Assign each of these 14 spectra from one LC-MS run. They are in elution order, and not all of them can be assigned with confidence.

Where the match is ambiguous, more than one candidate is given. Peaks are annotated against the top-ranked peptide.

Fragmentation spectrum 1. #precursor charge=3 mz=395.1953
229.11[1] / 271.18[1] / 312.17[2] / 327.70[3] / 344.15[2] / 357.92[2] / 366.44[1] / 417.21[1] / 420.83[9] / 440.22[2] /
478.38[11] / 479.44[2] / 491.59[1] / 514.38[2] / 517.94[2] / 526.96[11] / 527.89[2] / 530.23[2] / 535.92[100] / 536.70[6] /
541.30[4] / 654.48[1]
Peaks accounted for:
535.92 → y9(2+)
478.38 → y8(2+)
526.96 → y9-H2O(2+)
420.83 → y7(2+)
541.30 → y4
327.70 → y5(2+)
440.22 → y3
530.23 → b5
Match: LN(deam)N(deam)GEITQHR
Chance of being right: 0.99

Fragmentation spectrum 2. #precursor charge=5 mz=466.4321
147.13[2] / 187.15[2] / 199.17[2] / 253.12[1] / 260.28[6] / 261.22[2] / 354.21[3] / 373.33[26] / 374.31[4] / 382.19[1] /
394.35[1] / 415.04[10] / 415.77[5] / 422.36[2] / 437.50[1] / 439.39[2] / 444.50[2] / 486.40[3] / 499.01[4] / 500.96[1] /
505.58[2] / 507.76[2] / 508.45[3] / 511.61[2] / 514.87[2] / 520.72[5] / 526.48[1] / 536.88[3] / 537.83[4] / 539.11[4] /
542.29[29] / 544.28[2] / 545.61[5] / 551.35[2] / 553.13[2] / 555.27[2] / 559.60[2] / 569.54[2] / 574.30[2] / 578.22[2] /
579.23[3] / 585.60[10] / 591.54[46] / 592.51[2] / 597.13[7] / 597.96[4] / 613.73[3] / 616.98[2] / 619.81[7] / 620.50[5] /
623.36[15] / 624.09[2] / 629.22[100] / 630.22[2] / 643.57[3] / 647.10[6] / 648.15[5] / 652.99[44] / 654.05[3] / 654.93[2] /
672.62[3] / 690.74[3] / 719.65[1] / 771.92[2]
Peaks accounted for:
629.22 → b15(3+)
591.54 → b14(3+)
652.99 → b16(3+)
373.33 → y3
585.60 → b14-H2O(3+) or b14-NH3(3+)
260.28 → y2
374.31 → y3 isotope
551.35 → b4
147.13 → y1
Match: YSHYNERDEIPHN(deam)DIALLK
Chance of being right: 0.45
Other possibilities: YSHYN(deam)ERDEIPHNDIALLK (prob. 0.35)

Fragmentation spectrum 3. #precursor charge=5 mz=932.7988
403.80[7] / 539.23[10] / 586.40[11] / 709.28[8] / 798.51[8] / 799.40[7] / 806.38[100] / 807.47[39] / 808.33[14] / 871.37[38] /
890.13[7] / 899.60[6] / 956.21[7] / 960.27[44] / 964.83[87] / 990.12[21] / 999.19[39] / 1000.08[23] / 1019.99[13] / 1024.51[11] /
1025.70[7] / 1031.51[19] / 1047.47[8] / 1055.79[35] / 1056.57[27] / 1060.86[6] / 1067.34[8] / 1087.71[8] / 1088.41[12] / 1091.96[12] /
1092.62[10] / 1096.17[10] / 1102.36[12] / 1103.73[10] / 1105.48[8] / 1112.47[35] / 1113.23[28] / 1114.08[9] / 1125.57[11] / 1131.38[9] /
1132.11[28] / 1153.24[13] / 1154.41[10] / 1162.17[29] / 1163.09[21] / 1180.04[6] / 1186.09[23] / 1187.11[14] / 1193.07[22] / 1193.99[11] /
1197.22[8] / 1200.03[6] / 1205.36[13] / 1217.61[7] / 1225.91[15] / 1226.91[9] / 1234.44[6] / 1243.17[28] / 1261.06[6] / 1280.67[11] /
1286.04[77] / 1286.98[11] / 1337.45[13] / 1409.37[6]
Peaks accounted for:
806.38 → y7
999.19 → b17(2+)
807.47 → y7 isotope
1243.17 → b32(3+)
1031.51 → y9-NH3
1019.99 → b26(3+)
1088.41 → b10-H2O or y10-NH3
539.23 → y4
1105.48 → y10
709.28 → y6
403.80 → y7(2+)
1217.61 → b11-NH3
1234.44 → b11
Match: MFTTAPDQVDKEDEDFQESNKMHSMN(deam)GFMYGNQPGLTMC(cam)K
Chance of being right: 0.35
Other possibilities: MFTTAPDQVDKEDEDFQESNKMHSMNGFMYGNQPGLTMC(cam)K picked at isotope +1 (prob. 0.25); MFTTAPDQVDKEDEDFQESN(deam)KMHSMNGFMYGNQPGLTMC(cam)K (prob. 0.10); MFTTAPDQVDKEDEDFQ(deam)ESNKMHSMNGFMYGNQPGLTMC(cam)K (prob. 0.05)

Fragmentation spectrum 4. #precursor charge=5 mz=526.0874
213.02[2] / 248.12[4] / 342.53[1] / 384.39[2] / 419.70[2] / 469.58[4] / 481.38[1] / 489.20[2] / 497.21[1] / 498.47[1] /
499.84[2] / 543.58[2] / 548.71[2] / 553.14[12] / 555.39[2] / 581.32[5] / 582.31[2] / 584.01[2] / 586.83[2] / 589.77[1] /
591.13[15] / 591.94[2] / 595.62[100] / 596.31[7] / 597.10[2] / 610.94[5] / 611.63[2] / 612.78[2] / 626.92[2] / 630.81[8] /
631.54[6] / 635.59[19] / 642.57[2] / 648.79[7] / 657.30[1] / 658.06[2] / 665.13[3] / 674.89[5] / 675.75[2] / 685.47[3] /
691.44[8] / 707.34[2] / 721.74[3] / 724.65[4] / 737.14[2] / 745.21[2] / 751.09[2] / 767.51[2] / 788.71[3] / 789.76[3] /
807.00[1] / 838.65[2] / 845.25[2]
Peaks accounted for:
591.13 → b16-H2O(3+) or b16-NH3(3+)
553.14 → b10-H2O(2+)
691.44 → y18(3+)
674.89 → b12(2+)
724.65 → b13(2+)
248.12 → b2
788.71 → b14(2+)
384.39 → y6(2+)
767.51 → y6
Match: SC(cam)GLHQLLRGPEVQLVAHSPWLK picked at isotope +1
Chance of being right: 0.75
Other possibilities: SC(cam)GLHQ(deam)LLRGPEVQLVAHSPWLK (prob. 0.10)

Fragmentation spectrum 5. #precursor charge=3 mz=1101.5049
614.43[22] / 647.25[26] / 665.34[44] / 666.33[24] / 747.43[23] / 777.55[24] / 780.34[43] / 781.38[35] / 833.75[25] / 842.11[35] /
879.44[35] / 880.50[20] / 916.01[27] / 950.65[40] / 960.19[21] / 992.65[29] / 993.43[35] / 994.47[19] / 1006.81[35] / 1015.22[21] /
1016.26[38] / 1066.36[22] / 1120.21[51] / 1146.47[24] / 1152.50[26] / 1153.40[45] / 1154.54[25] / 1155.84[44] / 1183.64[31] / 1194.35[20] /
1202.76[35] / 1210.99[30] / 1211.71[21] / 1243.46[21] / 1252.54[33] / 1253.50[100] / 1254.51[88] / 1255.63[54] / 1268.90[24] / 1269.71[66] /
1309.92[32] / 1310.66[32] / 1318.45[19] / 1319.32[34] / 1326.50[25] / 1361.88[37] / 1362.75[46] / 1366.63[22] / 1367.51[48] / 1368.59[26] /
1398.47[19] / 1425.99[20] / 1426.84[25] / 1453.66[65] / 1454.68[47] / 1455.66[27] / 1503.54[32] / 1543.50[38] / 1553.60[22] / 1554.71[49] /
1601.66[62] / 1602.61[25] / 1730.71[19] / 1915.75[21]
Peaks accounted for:
1253.50 → y10
1254.51 → y10 isotope
1453.66 → y12
1454.68 → y12 isotope
665.34 → y5
780.34 → y6
1361.88 → y24(2+)
879.44 → y7
1210.99 → b22(2+)
992.65 → y8
647.25 → y5-H2O
1152.50 → y9
1326.50 → y23(2+)
1268.90 → y22(2+)
666.33 → y5 isotope
1366.63 → y11
1015.22 → b19-H2O(2+)
1425.99 → y25(2+)
880.50 → y7 isotope
1318.45 → b24(2+)
Match: QSSFKADVQAHGEGQEFSITC(cam)LVDEEEMK picked at isotope +3
Chance of being right: 0.45
Other possibilities: QSSFKADVQAHGEGQ(deam)EFSITC(cam)LVDEEEMK picked at isotope +2 (prob. 0.35)

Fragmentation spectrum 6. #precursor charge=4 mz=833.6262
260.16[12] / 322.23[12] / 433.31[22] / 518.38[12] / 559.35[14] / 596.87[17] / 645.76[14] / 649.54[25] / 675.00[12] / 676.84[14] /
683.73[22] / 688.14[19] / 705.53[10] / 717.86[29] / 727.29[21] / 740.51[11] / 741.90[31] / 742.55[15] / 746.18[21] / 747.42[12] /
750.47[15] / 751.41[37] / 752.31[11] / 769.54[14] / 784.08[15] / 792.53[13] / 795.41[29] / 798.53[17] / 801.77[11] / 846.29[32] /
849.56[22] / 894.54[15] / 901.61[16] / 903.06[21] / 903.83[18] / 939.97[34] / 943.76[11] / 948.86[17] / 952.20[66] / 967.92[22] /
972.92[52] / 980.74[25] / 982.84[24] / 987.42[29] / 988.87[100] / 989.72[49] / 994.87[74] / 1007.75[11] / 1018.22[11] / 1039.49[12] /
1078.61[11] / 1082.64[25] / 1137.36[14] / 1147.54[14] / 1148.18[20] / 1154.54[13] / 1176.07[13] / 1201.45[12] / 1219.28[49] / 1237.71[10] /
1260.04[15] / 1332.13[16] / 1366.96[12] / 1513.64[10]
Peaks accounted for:
994.87 → y25(3+)
952.20 → y24(3+) or y15-H2O(2+)
1219.28 → y20(2+)
846.29 → y21(3+)
795.41 → b6
1082.64 → y18(2+)
903.06 → y23(3+)
688.14 → y11(2+)
894.54 → b7
322.23 → y2
1007.75 → b17(2+)
Match: WYQM(ox)GIVSWGEGC(cam)DRDGKYGFYTHVFR picked at isotope +1
Chance of being right: 0.15
Other possibilities: WYQM(ox)GIVSWGEGC(cam)DR(cit)DGKYGFYTHVFR (prob. 0.10)

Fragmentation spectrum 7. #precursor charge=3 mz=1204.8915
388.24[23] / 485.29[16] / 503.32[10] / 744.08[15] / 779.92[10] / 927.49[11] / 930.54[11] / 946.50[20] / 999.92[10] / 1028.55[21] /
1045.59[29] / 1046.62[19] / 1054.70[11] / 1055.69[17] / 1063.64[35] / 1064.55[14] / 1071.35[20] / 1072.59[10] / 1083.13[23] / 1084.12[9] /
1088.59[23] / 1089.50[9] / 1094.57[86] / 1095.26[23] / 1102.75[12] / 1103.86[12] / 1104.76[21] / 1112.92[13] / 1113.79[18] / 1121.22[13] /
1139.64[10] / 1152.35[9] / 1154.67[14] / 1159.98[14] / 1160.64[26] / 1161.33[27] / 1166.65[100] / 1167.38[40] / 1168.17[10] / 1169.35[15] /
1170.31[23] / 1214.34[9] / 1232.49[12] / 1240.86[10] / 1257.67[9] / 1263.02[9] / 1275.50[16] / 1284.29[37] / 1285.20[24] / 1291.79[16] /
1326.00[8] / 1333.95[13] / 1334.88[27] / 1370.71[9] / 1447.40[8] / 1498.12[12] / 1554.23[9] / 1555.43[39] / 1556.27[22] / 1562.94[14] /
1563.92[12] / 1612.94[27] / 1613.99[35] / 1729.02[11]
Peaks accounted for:
1166.65 → y32(3+)
1094.57 → y30(3+)
1555.43 → b29(2+)
1284.29 → y24(2+)
1063.64 → b19(2+)
1045.59 → b9
1170.31 → b21(2+)
1088.59 → y11
388.24 → y3
1104.76 → b20-H2O(2+)
946.50 → b8
1046.62 → b9 isotope
1113.79 → b20(2+)
485.29 → y4-H2O
1291.79 → b23(2+)
744.08 → y14(2+)
1102.75 → b10
1498.12 → b28(2+)
927.49 → y9-NH3
999.92 → b18(2+)
779.92 → b15(2+)
503.32 → y4
1089.50 → y11 isotope
1263.02 → b22(2+)
1370.71 → y13-NH3
1257.67 → y12-NH3
Match: DTDRFSSHVGGTLGQFYQ(deam)EVLWGSPAASDDGRR
Chance of being right: 0.45
Other possibilities: DTDRFSSHVGGTLGQFYQEVLWGSPAASDDGRR picked at isotope +1 (prob. 0.25); DTDRFSSHVGGTLGQ(deam)FYQEVLWGSPAASDDGRR (prob. 0.15)

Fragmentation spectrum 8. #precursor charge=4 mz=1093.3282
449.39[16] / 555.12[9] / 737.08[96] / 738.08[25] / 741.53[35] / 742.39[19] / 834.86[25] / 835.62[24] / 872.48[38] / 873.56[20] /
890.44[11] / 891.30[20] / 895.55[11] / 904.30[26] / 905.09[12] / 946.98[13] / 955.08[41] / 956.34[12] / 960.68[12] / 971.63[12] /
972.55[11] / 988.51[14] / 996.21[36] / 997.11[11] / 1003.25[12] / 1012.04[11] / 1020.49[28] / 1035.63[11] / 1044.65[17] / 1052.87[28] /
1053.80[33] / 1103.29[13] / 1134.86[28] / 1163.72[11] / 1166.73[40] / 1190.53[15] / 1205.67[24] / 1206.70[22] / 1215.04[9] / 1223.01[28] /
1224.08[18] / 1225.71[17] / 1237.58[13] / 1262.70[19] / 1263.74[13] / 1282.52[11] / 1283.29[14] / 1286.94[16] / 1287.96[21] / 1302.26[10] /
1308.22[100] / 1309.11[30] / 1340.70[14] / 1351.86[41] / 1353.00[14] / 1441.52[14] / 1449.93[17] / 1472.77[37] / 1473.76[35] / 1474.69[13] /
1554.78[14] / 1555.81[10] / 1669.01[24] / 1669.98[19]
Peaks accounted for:
1308.22 → y34(3+)
737.08 → y13(2+)
1351.86 → b23(2+)
1166.73 → b20(2+)
872.48 → y7
1472.77 → y13
1473.76 → y13 isotope
741.53 → y6
1669.01 → y15
1205.67 → y10
1206.70 → y10 isotope
873.56 → y7 isotope
742.39 → y6 isotope
1262.70 → y11
1669.98 → y15 isotope
1449.93 → b25(2+)
1225.71 → y22(2+)
449.39 → b4
1190.53 → y21(2+)
1554.78 → b27(2+) or y14-NH3
1263.74 → y11 isotope
971.63 → y8
1035.63 → b9
1163.72 → b10
1282.52 → y23(2+)
555.12 → y9(2+)
Match: VVLHPDFNIQNYN(deam)HDIALVQLQEPVPLGPHVMPVC(cam)LPR
Chance of being right: 0.40
Other possibilities: VVLHPDFNIQN(deam)YNHDIALVQLQEPVPLGPHVMPVC(cam)LPR (prob. 0.30); VVLHPDFNIQ(deam)NYNHDIALVQLQEPVPLGPHVMPVC(cam)LPR (prob. 0.05)

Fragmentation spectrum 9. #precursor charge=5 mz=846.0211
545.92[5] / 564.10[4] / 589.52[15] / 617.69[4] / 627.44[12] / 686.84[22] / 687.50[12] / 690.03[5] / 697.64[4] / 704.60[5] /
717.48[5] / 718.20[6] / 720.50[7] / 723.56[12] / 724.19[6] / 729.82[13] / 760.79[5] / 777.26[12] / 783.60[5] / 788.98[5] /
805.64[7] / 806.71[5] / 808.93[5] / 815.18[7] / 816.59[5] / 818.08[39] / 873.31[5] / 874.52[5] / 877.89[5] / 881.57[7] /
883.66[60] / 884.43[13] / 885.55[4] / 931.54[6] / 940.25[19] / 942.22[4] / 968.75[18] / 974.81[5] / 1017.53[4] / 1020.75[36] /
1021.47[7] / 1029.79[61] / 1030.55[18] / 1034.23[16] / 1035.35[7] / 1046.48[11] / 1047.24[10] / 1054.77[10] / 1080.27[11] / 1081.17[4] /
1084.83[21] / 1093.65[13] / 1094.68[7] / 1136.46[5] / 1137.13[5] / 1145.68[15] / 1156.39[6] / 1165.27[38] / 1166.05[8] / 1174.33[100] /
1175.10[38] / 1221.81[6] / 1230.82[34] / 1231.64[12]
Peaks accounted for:
1174.33 → y20(2+)
1029.79 → y17(2+)
883.66 → b16(2+)
818.08 → b15(2+)
1165.27 → y20-H2O(2+)
1230.82 → y21(2+)
1084.83 → b20(2+)
940.25 → b17(2+)
968.75 → b18(2+)
1034.23 → b19(2+)
1145.68 → y19(2+)
589.52 → y9(2+)
687.50 → b6-NH3
723.56 → b20(3+)
1080.27 → y18(2+)
1046.48 → y8-H2O or b10
1054.77 → b29(3+) or y27-H2O(3+)
805.64 → b7
704.60 → b6
Match: LKHLIVTPSGC(cam)GEQNMIGMTPTVIAVHYLDETEQWEK picked at isotope +1
Chance of being right: 0.75
Other possibilities: LKHLIVTPSGC(cam)GEQN(deam)MIGMTPTVIAVHYLDETEQWEK (prob. 0.05)

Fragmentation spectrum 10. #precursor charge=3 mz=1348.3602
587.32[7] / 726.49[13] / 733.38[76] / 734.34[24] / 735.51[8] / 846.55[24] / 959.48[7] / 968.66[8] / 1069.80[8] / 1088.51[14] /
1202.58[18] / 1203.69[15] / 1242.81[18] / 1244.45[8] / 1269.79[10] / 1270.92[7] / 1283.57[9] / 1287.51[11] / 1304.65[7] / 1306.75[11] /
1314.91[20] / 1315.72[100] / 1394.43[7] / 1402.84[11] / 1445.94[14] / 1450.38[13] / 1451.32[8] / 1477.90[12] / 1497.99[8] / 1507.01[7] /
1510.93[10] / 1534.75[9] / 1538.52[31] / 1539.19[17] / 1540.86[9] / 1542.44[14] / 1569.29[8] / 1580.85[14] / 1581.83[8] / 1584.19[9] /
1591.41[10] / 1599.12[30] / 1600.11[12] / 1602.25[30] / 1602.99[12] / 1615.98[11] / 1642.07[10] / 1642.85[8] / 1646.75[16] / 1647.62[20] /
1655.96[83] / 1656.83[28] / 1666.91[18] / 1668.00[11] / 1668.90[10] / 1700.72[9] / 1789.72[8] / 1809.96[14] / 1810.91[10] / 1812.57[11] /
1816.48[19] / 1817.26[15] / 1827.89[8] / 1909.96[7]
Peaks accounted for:
1655.96 → b29(2+)
733.38 → y7
1538.52 → y27(2+)
1599.12 → b28(2+)
734.34 → y7 isotope
846.55 → y8
1088.51 → y10
1809.96 → b17-NH3
1602.99 → y28(2+)
1402.84 → y24(2+)
1812.57 → b32(2+)
1497.99 → b14-NH3
1909.96 → y17
959.48 → y9
Match: ALILGELEKGQSQFQALC(cam)FVTQLQHN(deam)EIIPSEAMAK
Chance of being right: 0.20
Other possibilities: ALILGELEKGQSQFQALC(cam)FVTQ(deam)LQHNEIIPSEAMAK (prob. 0.20); ALILGELEKGQSQFQALC(cam)FVTQLQ(deam)HNEIIPSEAMAK (prob. 0.10); ALILGELEKGQSQFQ(deam)ALC(cam)FVTQLQHNEIIPSEAMAK (prob. 0.05)

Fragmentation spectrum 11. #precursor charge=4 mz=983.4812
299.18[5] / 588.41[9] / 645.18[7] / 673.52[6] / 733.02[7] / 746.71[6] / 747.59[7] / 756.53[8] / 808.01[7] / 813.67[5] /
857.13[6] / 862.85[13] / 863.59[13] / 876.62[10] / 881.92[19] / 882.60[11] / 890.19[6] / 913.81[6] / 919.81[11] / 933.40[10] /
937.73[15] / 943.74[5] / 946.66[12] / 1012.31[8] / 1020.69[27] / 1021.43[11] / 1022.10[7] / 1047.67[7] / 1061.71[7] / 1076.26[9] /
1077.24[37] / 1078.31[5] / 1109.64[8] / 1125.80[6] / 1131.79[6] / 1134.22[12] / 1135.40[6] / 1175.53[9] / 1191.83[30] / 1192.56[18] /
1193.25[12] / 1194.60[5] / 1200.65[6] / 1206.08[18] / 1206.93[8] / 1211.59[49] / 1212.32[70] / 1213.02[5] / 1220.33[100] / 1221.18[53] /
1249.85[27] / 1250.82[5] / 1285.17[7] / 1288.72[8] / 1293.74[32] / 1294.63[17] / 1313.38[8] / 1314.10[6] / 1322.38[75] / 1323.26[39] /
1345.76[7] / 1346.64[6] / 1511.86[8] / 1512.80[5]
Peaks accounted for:
1220.33 → y21(2+)
1322.38 → y23(2+)
1077.24 → y18(2+)
1293.74 → y22(2+)
1191.83 → y20(2+)
1020.69 → y17(2+)
881.92 → y15(2+) or y23(3+)
1192.56 → y31(3+)
937.73 → b18-H2O(2+)
862.85 → y22(3+)
1134.22 → y19(2+)
946.66 → b18(2+)
919.81 → y24(3+)
588.41 → b11(2+)
1175.53 → b11
756.53 → y19(3+)
1288.72 → b12
1345.76 → b13
1061.71 → b10
890.19 → b17(2+)
673.52 → b13(2+)
1346.64 → b13 isotope
299.18 → b3
Match: NAIGGKFPLYNLGFGN(deam)NLNYNFLENMALENHGFAR
Chance of being right: 0.45
Other possibilities: NAIGGKFPLYNLGFGNN(deam)LNYNFLENMALENHGFAR (prob. 0.35); NAIGGKFPLYNLGFGNNLN(deam)YNFLENMALENHGFAR (prob. 0.05)

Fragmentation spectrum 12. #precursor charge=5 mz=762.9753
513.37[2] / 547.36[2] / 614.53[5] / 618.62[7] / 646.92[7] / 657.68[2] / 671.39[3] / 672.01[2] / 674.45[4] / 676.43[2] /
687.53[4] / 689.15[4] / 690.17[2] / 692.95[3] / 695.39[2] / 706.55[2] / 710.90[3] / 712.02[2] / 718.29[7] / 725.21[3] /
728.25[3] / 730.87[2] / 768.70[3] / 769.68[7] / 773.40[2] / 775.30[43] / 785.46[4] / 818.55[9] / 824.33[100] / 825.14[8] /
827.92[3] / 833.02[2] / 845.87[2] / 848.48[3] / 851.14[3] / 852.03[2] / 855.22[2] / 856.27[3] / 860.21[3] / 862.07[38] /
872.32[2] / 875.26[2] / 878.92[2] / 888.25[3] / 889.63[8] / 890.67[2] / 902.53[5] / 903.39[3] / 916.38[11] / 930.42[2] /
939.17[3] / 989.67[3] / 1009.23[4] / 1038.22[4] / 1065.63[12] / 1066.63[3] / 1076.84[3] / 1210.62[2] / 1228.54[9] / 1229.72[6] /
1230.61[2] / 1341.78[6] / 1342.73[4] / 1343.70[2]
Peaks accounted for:
824.33 → y22(3+)
775.30 → y21(3+)
862.07 → y23(3+)
916.38 → y24(3+) or b16(2+)
902.53 → b8
674.45 → b6
939.17 → y16(2+)
989.67 → y17(2+)
903.39 → b8 isotope
676.43 → y5
Match: VYLQGLIDC(cam)YLFGNSSTVLEDSKSNEKAEEWGR picked at isotope +3
Chance of being right: 0.95

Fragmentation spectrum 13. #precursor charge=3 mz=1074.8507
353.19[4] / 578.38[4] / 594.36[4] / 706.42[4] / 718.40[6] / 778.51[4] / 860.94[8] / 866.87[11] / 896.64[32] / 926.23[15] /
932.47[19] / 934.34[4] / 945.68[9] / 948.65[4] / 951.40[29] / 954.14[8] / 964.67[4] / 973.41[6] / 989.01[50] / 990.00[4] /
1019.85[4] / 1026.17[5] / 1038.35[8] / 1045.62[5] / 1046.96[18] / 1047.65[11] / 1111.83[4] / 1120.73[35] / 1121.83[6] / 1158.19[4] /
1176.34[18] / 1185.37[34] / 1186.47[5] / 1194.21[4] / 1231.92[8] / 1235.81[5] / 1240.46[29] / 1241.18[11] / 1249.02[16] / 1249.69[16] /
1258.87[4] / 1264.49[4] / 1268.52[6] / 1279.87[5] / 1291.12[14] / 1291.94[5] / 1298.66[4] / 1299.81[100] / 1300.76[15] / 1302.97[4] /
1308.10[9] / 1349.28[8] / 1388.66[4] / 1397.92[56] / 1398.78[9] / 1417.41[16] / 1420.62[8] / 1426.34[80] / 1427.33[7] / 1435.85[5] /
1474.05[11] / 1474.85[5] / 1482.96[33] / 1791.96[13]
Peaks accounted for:
1299.81 → y21(2+)
1426.34 → y24(2+)
1397.92 → y23(2+)
989.01 → y25(3+)
1120.73 → y18(2+)
1185.37 → y19(2+)
1482.96 → y25(2+)
896.64 → y15(2+)
1240.46 → y20-H2O(2+) or y20-NH3(2+)
951.40 → y24(3+)
932.47 → y23(3+)
1176.34 → y19-H2O(2+)
1046.96 → y17(2+)
1249.02 → y20(2+)
1417.41 → y24-H2O(2+)
926.23 → y23-H2O(3+)
1791.96 → y15
1474.05 → y25-H2O(2+) or y25-NH3(2+)
866.87 → y21(3+)
1038.35 → y17-H2O(2+) or y17-NH3(2+)
860.94 → y21-H2O(3+)
1349.28 → y22(2+)
954.14 → y16(2+)
718.40 → y12(2+)
1435.85 → y12
353.19 → b3-H2O
1388.66 → y23-H2O(2+)
948.65 → y8
778.51 → y6
1298.66 → b11-NH3
Match: EQLGPVTQEFWDNLEKETEGLRQEMSK picked at isotope +1
Chance of being right: 0.85

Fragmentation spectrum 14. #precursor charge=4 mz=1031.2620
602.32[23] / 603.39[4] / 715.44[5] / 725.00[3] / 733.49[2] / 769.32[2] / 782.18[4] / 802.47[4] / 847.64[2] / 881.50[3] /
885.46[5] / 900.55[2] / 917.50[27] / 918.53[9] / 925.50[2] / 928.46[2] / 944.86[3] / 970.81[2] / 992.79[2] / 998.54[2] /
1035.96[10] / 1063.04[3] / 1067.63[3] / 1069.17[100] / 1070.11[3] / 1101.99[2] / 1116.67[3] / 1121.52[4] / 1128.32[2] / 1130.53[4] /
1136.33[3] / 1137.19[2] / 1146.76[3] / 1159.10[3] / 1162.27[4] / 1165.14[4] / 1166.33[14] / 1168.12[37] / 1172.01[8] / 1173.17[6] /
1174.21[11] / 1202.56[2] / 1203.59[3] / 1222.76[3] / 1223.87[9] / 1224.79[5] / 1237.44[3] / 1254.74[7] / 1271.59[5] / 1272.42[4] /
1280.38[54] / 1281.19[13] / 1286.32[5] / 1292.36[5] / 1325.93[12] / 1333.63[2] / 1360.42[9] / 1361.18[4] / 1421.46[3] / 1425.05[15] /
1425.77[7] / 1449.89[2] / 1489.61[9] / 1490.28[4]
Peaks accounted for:
1069.17 → b28(3+) or y29(3+)
1280.38 → b23(2+)
917.50 → y9
602.32 → y6
1425.05 → b25(2+)
1166.33 → b21(2+)
1174.21 → b31(3+)
1360.42 → b24(2+)
1223.87 → b22(2+)
918.53 → y9 isotope
1489.61 → b26(2+)
603.39 → y6 isotope
802.47 → y8
998.54 → y10-H2O
1202.56 → b11
Match: NNNEKDMALTAFVLISLQEAKDIC(cam)EEQ(deam)VN(deam)SLPGSITK
Chance of being right: 0.15
Other possibilities: NNNEKDMALTAFVLISLQ(deam)EAKDIC(cam)EEQVN(deam)SLPGSITK (prob. 0.10); NN(deam)NEKDMALTAFVLISLQ(deam)EAKDIC(cam)EEQVNSLPGSITK (prob. 0.10); NNN(deam)EKDMALTAFVLISLQ(deam)EAKDIC(cam)EEQVNSLPGSITK (prob. 0.10)

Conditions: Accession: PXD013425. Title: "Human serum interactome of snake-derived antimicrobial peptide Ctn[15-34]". Origin (species): Homo sapiens. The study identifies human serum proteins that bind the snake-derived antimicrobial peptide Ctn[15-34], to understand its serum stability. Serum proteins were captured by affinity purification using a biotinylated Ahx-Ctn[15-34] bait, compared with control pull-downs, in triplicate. Protease: trypsin. Instrument: LTQ Orbitrap Velos (fragmentation by CID). Expect fragment mass errors of up to 0.5 m/z.